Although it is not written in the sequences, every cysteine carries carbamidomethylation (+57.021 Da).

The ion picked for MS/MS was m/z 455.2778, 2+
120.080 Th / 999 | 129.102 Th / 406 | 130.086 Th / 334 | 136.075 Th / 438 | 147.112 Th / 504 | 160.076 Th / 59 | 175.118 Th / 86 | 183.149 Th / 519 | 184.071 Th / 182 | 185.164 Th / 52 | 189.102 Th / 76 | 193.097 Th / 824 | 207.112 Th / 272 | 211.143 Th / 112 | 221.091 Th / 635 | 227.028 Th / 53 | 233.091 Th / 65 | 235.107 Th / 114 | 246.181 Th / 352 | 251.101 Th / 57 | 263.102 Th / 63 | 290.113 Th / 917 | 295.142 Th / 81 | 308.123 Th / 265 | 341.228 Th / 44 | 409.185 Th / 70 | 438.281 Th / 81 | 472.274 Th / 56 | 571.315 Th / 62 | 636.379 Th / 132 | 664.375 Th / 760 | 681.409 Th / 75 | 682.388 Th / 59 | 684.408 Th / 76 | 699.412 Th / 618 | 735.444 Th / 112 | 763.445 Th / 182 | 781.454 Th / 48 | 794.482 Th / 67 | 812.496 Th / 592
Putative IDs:
1. PLARPEVK: confident, 99%
Precursor error: -3.6 ppm
Explained intensity: 48%
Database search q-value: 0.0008
Organism: Homo sapiens
Neutral mass: 908.541 Da
Cleavage: one end was not made by the enzyme
Ions assigned:
| m/z | ion |
|---|---|
| 129.102 | y(1)-H2O |
| 130.086 | y(1)-NH3 |
| 147.112 | y(1) |
| 183.149 | a(2) |
| 211.143 | b(2) |
| 246.181 | y(2) |
| 341.228 | internal-LAR |
| 438.281 | b(4) |
| 472.274 | y(4) |
| 636.379 | a(6) |
| 664.375 | b(6) |
| 681.409 | y(6)-H2O |
| 682.388 | y(6)-NH3 |
| 699.412 | y(6) |
| 735.444 | a(7) |
| 763.445 | b(7) |
| 794.482 | y(7)-H2O |
| 812.496 | y(7) |

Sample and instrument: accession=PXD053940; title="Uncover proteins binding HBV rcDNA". This sample is of Homo sapiens origin. Experimental condition: strain: HepG2-NTCP-K7; material: cell extract; time: 5 min; extract: streptavidin bead pull-down, urea elution. Proteolysis: trypsin. The fragmentation method was HCD, and the measurements were made on Orbitrap Exploris 480.